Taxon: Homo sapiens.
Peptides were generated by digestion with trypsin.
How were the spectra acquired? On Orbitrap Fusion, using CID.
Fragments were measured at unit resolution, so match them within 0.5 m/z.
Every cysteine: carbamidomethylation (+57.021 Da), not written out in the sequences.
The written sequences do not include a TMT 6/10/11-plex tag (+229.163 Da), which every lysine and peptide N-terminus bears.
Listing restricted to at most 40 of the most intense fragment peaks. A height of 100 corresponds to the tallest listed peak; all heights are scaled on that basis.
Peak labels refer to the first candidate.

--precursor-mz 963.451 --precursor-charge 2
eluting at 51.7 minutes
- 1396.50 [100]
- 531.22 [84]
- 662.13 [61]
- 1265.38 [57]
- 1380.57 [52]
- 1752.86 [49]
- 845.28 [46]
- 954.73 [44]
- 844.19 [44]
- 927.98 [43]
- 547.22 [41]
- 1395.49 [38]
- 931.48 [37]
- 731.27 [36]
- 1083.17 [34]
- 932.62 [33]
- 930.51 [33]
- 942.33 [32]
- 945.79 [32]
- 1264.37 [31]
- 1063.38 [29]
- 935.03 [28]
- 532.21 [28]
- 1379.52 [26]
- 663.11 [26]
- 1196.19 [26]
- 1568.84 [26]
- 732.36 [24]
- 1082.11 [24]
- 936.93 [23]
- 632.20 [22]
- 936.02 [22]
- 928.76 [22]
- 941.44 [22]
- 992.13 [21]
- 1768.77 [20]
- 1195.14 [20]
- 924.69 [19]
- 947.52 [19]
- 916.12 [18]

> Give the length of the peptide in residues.
Residues: 15.

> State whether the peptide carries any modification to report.
No, none.

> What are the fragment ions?
547.22 [y4] | 662.13 [y5 +D] | 935.03 [y8 +ASD] | 1082.11 [y9 +F] | 1195.14 [y10 +I] | 1395.49 [y12 +TV] | 531.22 [b3 +EGD] | 632.20 [b4 +T] | 731.27 [b5 +V] | 844.19 [b6 +I] | 1264.37 [b10] | 1379.52 [b11 +D] | 954.73 [prec-18^2] | 532.21 [b3 isotope] | 663.11 [y5 isotope]

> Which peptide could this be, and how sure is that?
1) EGDTVIFASDDEQDR	99%